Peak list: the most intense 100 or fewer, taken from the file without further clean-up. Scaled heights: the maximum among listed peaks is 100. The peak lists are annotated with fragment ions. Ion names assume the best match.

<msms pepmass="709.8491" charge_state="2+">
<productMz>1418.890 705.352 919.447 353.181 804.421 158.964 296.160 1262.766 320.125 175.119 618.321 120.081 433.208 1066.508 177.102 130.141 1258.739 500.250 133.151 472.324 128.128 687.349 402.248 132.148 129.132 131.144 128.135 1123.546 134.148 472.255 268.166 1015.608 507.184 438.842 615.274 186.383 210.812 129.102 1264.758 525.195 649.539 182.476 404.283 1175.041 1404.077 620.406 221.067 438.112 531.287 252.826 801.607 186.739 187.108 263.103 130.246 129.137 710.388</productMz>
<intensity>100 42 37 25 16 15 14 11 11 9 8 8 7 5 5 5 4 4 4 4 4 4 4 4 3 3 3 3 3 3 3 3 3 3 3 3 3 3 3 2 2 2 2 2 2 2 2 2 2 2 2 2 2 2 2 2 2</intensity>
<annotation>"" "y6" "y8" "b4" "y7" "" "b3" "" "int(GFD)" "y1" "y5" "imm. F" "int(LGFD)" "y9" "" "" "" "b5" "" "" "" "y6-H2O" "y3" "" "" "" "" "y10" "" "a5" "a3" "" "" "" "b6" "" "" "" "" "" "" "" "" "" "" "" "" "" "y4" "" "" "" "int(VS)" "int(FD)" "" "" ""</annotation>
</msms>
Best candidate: (-17.03)-QALGFDVSSEQVR
Assignment confidence: high
Mods: cyclisation to pyroglutamate on the N-terminus; Elemental formula: C61H95N17O22; Protein's organism: Nitrososphaera viennensis; Order taken from the database: Q1-L3, Q11-V12

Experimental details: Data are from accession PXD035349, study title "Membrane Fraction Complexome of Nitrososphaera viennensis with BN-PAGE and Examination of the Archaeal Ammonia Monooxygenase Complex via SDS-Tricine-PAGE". The sample was obtained from Nitrososphaera viennensis EN76. Conditions of this sample: strain: EN76; material: membrane fraction; medium: freshwater medium with ammonium chloride and pyruvate; setting: continuous bioreactor culture; extract: n-dodecyl-beta-D-maltoside solubilised membrane proteins, gel bands. The proteins were cleaved with trypsin. Instrument | Q Exactive HF. Processing: isotope clusters collapsed and converted to charge 1; other peaks left as measured.